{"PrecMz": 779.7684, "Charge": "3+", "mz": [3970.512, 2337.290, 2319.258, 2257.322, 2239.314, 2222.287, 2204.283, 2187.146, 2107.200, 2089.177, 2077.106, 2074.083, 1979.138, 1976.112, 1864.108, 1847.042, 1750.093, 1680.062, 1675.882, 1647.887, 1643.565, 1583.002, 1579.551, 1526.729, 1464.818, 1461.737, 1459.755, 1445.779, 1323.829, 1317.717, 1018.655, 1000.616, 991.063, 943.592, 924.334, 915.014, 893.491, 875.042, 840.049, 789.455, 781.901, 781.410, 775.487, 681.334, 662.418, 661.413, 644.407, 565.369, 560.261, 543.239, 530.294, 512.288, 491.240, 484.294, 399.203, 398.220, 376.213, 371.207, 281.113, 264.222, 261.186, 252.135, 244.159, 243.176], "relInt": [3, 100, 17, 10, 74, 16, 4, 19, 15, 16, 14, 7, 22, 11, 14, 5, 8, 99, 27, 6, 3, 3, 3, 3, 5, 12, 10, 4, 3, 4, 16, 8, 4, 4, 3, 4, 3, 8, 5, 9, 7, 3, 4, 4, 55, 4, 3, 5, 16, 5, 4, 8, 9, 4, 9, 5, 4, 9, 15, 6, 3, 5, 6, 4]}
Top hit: K[Label:2H(4)]QDDS[Phospho]PPR[Label:13C(6)]PIIGPALPPGFIK[Label:2H(4)] (confident, 99%)
Molecular formula: C98[13C]6H160[2H]8N27O31P
Calculated mass: 2336.2841 Da
Intensity explained: 67%
Cleavages seen: 13 of 20
From protein: GPALPP motifs-containing protein 1 (GPALPP1, Q8IXQ4)
Organism: Homo sapiens
Measured neutral mass: 2336.283 Da
Stretches of unproven order: K1-Q2, P7-R8, P9-I11, P13-A14, P17-F19
Assigned peaks:
parent	2337.290
y16	1680.062
y6	662.418
b15	1675.882
y19-98	1979.138
b20	2187.146
b20-98	2089.177
b5-98	560.261
y20-98	2107.200
y19	2077.106
y18-98	1864.108
b19-98	1976.112
b15-98^2+	789.455
int(PPGF)	399.203
b4	491.240
y17-98^2+	875.042
int(PPGFI)	512.288
y10	1000.616
b19	2074.083
b14^2+	781.901
y2	264.222
b2-17	244.159
a15	1647.887
int(PPG)	252.135
y17	1847.042
y5	565.369
b14-98	1464.818
y9	943.592
b18-98^2+	915.014
b3	376.213
b2-18	243.176
y13	1323.829
y15	1583.002
b2	261.186

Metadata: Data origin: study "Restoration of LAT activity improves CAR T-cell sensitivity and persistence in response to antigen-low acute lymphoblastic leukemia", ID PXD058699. The sample was sourced from Homo sapiens. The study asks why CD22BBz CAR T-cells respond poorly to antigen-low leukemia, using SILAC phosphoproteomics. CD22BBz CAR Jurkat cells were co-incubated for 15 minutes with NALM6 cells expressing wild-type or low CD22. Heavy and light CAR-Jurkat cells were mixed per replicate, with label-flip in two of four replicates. Proteins were digested with trypsin. The instrument was Q Exactive HF-X. Peaks come from MaxQuant's processed lists, in which most multiply charged fragments are given as 1+.